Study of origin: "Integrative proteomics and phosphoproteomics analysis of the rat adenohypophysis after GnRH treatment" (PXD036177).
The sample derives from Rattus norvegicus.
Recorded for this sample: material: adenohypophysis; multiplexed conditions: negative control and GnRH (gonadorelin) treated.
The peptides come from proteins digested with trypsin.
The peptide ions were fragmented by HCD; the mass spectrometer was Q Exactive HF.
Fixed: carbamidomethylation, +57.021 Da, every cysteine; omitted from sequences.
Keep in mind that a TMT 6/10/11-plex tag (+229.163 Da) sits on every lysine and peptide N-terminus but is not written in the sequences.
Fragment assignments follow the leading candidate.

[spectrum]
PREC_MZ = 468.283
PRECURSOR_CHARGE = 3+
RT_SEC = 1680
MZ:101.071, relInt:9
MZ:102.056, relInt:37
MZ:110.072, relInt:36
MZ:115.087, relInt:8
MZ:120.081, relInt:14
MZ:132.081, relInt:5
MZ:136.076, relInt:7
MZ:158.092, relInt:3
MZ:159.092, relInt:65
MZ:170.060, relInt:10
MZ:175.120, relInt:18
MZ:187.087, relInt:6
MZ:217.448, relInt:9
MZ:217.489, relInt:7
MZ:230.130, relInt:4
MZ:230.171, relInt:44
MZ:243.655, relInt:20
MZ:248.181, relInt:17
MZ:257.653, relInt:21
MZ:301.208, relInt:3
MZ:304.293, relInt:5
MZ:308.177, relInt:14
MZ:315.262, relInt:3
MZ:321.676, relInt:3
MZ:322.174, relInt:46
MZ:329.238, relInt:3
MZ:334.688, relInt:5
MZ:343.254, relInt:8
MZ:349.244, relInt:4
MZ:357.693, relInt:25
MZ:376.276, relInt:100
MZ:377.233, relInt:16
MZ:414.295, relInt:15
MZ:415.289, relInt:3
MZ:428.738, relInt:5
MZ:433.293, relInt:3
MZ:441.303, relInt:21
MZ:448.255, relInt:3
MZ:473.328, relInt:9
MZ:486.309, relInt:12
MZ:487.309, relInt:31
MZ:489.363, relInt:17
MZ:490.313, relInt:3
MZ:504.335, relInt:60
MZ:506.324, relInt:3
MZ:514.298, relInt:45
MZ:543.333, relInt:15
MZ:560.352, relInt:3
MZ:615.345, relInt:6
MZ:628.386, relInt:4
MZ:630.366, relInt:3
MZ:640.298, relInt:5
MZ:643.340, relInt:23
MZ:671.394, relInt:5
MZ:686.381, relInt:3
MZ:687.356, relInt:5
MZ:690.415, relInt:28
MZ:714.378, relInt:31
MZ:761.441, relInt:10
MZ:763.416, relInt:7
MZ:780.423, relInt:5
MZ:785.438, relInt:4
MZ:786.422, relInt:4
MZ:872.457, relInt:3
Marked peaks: y1 +K (376.276) | y2 +L (489.363) | b1 +I (343.254) | b2 +A (414.295) | b3 +E (543.333) | b4 +Q (671.394) | b5 +N (785.438) | a1 (315.262) | immonium Q (101.071) | immonium E (102.056) | intact tag (230.171)
Leading candidate: IAEQNELK
Confidence: 99%
Explained intensity: 26%
Bond coverage: 7 of 7
Residues whose order the peaks leave open: none